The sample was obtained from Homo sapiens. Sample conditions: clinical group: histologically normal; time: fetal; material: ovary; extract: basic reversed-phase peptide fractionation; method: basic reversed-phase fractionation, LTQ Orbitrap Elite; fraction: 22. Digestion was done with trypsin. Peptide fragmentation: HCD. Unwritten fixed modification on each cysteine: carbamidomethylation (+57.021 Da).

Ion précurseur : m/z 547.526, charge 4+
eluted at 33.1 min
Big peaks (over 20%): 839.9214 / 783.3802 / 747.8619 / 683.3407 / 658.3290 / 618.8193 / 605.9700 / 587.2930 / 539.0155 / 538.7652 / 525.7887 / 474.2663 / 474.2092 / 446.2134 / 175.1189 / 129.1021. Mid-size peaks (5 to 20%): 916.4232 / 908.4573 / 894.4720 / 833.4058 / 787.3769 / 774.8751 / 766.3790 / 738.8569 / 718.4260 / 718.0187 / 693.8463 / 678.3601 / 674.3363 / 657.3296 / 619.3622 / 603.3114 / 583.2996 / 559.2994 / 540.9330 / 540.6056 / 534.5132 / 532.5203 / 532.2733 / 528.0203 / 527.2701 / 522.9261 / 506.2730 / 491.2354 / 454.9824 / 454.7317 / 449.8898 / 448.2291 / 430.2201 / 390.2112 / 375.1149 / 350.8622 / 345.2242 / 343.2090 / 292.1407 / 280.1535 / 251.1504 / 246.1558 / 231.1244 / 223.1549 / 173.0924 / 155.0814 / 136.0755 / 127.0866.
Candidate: (carb)-EAKHIAEEADRKYEEVAR (confidence 0.98)
Chemical formula: C92H147N29O33
Order not fixed by the main ion series: E1-K3
Fragment assignments:
136.0755 → immonium Y
175.1189 → y1
223.1549 → int. HI-CO
246.1558 → y2
251.1504 → int. HI
345.2242 → y3
350.8622 → y8³⁺
454.7317 → y15⁴⁺
454.9824 → y15⁴⁺+i
474.2663 → y4
491.2354 → b4-H2O
525.7887 → y8²⁺
583.2996 → y9²⁺
603.3114 → y5
605.9700 → y15³⁺
618.8193 → y10²⁺
674.3363 → y11-H2O²⁺
683.3407 → y11²⁺
738.8569 → y12-H2O²⁺
747.8619 → y12²⁺
766.3790 → y6
783.3802 → y13²⁺
839.9214 → y14²⁺
894.4720 → y7
908.4573 → y15²⁺